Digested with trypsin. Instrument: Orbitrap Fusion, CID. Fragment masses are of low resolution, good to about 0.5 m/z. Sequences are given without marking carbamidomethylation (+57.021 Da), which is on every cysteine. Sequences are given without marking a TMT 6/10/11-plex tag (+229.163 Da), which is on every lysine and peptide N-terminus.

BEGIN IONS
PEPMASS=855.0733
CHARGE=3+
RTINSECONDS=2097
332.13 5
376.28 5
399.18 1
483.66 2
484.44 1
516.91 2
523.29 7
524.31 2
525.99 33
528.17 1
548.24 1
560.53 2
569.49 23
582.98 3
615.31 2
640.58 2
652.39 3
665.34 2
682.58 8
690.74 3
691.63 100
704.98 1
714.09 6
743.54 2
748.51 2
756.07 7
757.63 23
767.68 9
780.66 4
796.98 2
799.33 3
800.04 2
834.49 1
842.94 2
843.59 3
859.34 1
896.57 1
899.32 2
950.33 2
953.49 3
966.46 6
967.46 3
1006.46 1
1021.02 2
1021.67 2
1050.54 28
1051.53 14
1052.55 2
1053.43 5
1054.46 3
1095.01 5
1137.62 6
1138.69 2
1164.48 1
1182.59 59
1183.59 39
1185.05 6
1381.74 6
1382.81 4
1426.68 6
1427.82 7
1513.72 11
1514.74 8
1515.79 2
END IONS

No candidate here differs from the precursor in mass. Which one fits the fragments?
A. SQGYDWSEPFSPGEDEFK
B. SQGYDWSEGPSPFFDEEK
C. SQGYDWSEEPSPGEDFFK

Candidate A: SQGYDWSEPFSPGEDEFK.

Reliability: very strong, 99%
Annotated peaks:
* 376.28 = y1
* 523.29 = y2
* 524.31 = y2 13C
* 525.99 = y7^2
* 569.49 = y8^2
* 652.39 = y3
* 665.34 = b4
* 682.58 = y10-H2O^2
* 691.63 = y10^2
* 714.09 = b10^2
* 748.51 = b11-H2O^2
* 756.07 = y11^2
* 757.63 = b11^2
* 799.33 = y12^2
* 953.49 = y6
* 966.46 = b6
* 967.46 = b6 13C
* 1050.54 = y7
* 1051.53 = y7 13C
* 1053.43 = b7
* 1054.46 = b7 13C
* 1137.62 = y8
* 1138.69 = y8 13C
* 1182.59 = b8
* 1183.59 = b8 13C
* 1381.74 = y10
* 1382.81 = y10 13C
* 1426.68 = b10
* 1427.82 = b10 13C
* 1513.72 = b11
* 1514.74 = b11 13C